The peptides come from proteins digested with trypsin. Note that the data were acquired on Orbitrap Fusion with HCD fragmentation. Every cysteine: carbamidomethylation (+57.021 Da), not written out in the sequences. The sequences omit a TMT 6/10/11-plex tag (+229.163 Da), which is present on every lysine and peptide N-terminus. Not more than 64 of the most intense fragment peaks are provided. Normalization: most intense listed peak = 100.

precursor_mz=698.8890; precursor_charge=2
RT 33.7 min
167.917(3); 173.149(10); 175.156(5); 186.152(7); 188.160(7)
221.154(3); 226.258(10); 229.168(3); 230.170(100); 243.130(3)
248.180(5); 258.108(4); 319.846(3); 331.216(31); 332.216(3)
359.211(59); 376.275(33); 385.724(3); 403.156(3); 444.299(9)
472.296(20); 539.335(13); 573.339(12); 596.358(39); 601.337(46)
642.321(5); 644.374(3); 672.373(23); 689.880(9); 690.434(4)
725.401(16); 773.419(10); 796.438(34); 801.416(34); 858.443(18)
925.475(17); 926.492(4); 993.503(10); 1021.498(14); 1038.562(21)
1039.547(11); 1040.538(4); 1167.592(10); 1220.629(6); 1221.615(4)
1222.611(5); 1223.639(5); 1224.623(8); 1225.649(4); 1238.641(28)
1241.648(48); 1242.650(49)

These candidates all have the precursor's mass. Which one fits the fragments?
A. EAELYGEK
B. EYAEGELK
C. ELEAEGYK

(C)
Totals of matched b and y ions: 6 for A, 4 for B and 14 for C.

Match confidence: 99%
Ion assignments:
intact tag: 230.170
b1: 359.211
b3: 601.337
y3: 596.358
b5: 801.416
y5: 796.438
y1: 376.275
a1: 331.216
b4: 672.373
y7: 1038.562
b2: 472.296
b6: 858.443
y6: 925.475
y4: 725.401
b7: 1021.498
y2: 539.335
a3: 573.339
a7: 993.503
a5: 773.419
a2: 444.299
precursor-H2O++: 689.880
int(AEG): 258.108